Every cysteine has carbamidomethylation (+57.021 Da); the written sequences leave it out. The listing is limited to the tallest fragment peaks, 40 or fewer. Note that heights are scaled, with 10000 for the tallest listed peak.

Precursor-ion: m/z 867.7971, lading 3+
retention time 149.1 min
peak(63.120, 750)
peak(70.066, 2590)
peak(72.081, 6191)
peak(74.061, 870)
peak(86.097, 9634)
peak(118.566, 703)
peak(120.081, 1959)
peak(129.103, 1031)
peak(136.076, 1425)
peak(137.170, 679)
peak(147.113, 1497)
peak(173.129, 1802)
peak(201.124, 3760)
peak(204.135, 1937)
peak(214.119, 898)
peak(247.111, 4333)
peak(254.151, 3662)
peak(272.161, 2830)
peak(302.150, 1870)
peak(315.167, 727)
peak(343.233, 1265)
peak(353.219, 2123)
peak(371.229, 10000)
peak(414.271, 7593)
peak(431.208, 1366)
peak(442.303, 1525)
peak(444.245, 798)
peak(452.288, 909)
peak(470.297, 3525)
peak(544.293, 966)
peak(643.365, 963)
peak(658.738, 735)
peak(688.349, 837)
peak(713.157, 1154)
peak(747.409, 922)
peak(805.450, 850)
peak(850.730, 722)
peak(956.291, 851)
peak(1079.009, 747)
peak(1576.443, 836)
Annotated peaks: 70.066 immonium P; 72.081 immonium V; 74.061 y1^2; 86.097 immonium L/I; 120.081 immonium F; 129.103 y1-H2O; 147.113 y1; 173.129 a2; 201.124 b2; 204.135 y2; 214.119 int VN; 254.151 b3-H2O; 272.161 b3; 315.167 y6-NH3^2; 343.233 a4; 353.219 b4-H2O; 371.229 b4; 414.271 y4; 431.208 int PFW; 442.303 a5; 452.288 b5-H2O; 470.297 b5; 544.293 int PFWL; 643.365 int PFWLV; 688.349 y13^2; 747.409 y7
Suggested sequence: VTAVVPFWLVNTPDSDITTMPLGK, probability 90%
Mods: none
Monoisotopic mass: 2600.3560 Da
Precursor error: +5.2 ppm
Bonds covered: 9 of 23
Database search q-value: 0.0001
Protein: Autophagy-related protein 27 (CNAG_04406, J9VRN9)
Protein's organism: Cryptococcus neoformans
Observed mass: 2600.369 Da

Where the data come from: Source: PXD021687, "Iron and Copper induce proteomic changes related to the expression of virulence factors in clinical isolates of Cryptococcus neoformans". Taxonomy: Cryptococcus neoformans VNI. Recorded for this sample: strain: clinical isolate 2807 (VNI); material: cytoplasmic protein extract of yeast cells; medium: minimal medium. Proteins were proteolysed with trypsin. Mass spectrometer used: Q Exactive HF.